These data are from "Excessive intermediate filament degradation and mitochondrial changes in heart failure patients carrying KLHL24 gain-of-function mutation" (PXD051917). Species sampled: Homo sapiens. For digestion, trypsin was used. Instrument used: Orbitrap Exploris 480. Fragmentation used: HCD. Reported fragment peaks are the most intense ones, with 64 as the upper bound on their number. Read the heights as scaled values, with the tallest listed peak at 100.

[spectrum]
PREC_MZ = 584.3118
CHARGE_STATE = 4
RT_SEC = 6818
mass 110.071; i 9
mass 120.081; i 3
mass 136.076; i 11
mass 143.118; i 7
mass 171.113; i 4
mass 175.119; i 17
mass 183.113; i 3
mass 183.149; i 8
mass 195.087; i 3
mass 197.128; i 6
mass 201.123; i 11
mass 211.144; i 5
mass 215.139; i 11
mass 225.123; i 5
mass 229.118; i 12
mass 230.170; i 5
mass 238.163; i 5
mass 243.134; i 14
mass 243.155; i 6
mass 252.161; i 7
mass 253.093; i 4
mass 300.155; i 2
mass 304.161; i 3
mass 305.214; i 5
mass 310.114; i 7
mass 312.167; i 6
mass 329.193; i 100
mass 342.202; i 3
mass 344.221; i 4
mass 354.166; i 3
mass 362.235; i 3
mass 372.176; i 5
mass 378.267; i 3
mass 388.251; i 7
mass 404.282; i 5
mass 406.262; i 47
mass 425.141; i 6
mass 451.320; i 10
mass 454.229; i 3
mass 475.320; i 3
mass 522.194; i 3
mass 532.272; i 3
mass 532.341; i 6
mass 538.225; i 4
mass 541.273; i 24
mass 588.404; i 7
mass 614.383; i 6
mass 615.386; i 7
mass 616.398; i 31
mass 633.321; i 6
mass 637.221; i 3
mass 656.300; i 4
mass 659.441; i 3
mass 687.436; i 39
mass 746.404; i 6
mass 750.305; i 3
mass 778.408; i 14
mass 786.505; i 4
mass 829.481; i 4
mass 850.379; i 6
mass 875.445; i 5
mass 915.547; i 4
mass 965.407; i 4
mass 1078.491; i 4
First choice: (tmtpro)-TPLAVELEVLDGHDPDPGR (very high, 99%)
Mods: a TMTpro tag on the N-terminus | Bond coverage: 12 of 18 | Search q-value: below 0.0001
Ions assigned: 110.07 (immonium H), 143.12 (AV-CO internal), 171.11 (AV internal), 175.12 (y1), 183.15 (PL-CO internal), 195.09 (GH internal), 201.12 (VE-CO internal), 211.14 (PL internal), 215.14 (EL-CO internal), 225.12 (EL-H2O internal), 229.12 (VE internal), 243.13 (EL internal), 253.09 (HD internal), 300.16 (AVE internal), 305.21 (intact tag), 310.11 (DGH internal), 312.17 (y3-NH3), 329.19 (y3), 342.20 (VEL internal), 354.17 (ELE-H2O internal), 372.18 (ELE internal), 378.27 (a1), 406.26 (b1), 425.14 (DGHD internal), 475.32 (a2), 541.27 (y5), 588.40 (a3), 616.40 (b3), 656.30 (y6), 659.44 (a4), 687.44 (b4), 786.51 (b5), 850.38 (y8), 915.55 (b6), 965.41 (y9), 1078.49 (y10)
Probable second peptide in the scan: (tmtpro)-VAGMDVELTVEER (3+), giving 304.16 (y2), 532.27 (y4), 532.34 (b3), 633.32 (y5), 746.40 (y6), 778.41 (b5), 875.45 (y7)